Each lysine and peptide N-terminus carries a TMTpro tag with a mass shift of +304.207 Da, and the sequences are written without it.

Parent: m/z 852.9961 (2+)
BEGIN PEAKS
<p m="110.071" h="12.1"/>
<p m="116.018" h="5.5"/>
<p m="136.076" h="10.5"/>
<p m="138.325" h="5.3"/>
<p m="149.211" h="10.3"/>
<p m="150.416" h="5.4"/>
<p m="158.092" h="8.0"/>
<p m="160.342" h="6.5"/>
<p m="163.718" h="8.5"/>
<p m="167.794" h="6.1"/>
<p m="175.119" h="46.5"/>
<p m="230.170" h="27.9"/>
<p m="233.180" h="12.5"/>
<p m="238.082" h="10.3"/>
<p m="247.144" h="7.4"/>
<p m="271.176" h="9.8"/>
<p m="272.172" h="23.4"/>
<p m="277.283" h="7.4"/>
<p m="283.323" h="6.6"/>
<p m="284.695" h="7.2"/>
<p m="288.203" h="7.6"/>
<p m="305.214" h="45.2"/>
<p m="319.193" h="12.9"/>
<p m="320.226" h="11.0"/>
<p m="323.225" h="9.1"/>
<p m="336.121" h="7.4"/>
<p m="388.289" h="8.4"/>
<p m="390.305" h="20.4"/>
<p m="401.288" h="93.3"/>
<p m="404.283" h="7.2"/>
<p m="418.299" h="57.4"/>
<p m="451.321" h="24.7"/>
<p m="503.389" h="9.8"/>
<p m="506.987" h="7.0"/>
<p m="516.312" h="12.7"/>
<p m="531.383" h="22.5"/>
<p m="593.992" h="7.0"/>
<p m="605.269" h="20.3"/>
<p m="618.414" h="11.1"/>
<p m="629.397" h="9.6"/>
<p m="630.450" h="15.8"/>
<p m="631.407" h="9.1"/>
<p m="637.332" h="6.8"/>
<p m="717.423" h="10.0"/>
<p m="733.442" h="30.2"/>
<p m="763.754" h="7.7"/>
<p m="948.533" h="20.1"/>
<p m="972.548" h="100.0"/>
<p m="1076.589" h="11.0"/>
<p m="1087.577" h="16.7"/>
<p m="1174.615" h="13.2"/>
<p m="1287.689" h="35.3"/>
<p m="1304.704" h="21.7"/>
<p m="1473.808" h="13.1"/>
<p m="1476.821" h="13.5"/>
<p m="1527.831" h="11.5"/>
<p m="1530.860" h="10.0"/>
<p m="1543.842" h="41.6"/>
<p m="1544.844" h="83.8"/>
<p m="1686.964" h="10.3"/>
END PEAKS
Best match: LLSDSQQLDILR (confidence 0.99)
PTMs: only the fixed ones; Bond coverage: 10 of 11; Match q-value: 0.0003; From protein: GPI ethanolamine phosphate transferase 1 (Pign, Q9R1S3); Taxon: Mus musculus; Observed mass: 1703.978 Da
Fragment annotation:
y1: 175.119
y2: 288.203
y3: 401.288
y4: 516.312
y5: 629.397
y8: 972.548
y9: 1087.577
y10: 1174.615
y11: 1287.689
b1: 418.299
b2: 531.383
b3: 618.414
b4: 733.442
b6: 948.533
b7: 1076.589
b9: 1304.704
b11: 1530.860
y1-NH3: 158.092
y2-NH3: 271.176
a1: 390.305
a2: 503.389
whole tag: 305.214

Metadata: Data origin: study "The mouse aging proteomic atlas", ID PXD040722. The sample analysed here came from Mus musculus. Sample details: strain: C57BL/6J; genotype: wild type; mixed in run: ages 6, 15, 24 and 30 months. Enzyme: trypsin. The peptides were measured on Orbitrap Fusion Lumos.